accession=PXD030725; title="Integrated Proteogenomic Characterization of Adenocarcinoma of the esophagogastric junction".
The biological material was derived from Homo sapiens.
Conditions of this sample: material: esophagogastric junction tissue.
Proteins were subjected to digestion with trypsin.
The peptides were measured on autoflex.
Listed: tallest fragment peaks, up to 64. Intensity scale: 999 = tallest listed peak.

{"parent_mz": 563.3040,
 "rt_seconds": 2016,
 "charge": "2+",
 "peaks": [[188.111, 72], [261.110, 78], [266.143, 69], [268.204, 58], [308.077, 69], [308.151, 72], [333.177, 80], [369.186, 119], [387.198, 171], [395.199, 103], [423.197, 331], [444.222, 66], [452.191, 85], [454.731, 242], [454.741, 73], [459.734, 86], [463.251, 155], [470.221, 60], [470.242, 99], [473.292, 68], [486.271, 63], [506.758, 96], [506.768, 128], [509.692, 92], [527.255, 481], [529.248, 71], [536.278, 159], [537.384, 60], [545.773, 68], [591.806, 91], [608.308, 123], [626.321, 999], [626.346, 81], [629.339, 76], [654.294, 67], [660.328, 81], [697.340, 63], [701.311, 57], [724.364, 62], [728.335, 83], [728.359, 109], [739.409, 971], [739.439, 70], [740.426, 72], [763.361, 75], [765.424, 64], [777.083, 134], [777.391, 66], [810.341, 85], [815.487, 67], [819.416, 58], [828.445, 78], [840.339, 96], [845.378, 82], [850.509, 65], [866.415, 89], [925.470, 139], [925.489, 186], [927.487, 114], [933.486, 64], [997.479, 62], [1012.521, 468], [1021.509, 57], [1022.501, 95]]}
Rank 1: ISWLVGHEGK (99%)
PTMs: none
Elemental formula: C52H80N14O14
Theoretical neutral mass: 1124.5978 Da
Error: -3.9 ppm
Explained intensity: 54%
Bond coverage: 7 of 9
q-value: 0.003
Organism: Homo sapiens
Stretches of unproven order: E8-K10
Fragment annotation:
626.32 → y6
739.41 → y7
527.26 → y5
1012.52 → y9
423.20 → int. VGHE
454.73 → y8-NH3 2+
925.49 → y8
387.20 → b3
463.25 → y8 2+
506.77 → y9 2+
608.31 → y6-H2O
369.19 → b3-H2O
470.24 → y4
333.18 → y3
486.27 → int. SWLV